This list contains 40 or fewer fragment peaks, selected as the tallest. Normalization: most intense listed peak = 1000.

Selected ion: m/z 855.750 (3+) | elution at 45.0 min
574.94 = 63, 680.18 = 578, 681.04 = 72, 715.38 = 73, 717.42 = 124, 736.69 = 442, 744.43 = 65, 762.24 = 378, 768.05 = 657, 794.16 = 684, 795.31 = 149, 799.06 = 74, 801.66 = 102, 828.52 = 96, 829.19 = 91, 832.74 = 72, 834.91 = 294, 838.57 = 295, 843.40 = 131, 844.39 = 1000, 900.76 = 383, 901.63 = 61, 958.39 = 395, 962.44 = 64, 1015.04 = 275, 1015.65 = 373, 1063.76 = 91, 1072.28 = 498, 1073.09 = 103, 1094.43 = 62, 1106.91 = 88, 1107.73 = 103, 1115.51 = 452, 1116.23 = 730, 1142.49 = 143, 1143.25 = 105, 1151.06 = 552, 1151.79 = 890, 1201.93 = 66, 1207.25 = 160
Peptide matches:
- YTASNNDNVDLPISQSEPIM[Oxidation]GKR | 0.99
Mods: oxidation on M20
Bond coverage: 13 of 22
Species: Magallana gigas
Residues whose order the peaks leave open: P12-I13, S14-E17, P18-R23
Peak assignments:
y14²⁺: 794.16
y21³⁺: 768.05
y12²⁺: 680.18
y21²⁺: 1151.06
y19²⁺: 1072.28
y20²⁺: 1115.51
y13²⁺: 736.69
y17²⁺: 958.39
y16²⁺: 900.76
y15-NH3²⁺ or y15-H2O²⁺: 834.91
y18²⁺: 1015.04
y15²⁺: 843.40
y6: 717.42
y22³⁺: 801.66
y7-H2O: 828.52
y19³⁺: 715.38
y22²⁺: 1201.93
b9-NH3: 962.44
y10²⁺: 574.94
b10: 1094.43

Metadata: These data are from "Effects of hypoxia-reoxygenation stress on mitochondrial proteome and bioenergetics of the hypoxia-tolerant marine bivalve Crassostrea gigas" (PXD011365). Sample origin: Magallana gigas. Proteolysis: trypsin. The fragments were produced by CID. Expect fragment mass errors of up to 0.5 m/z.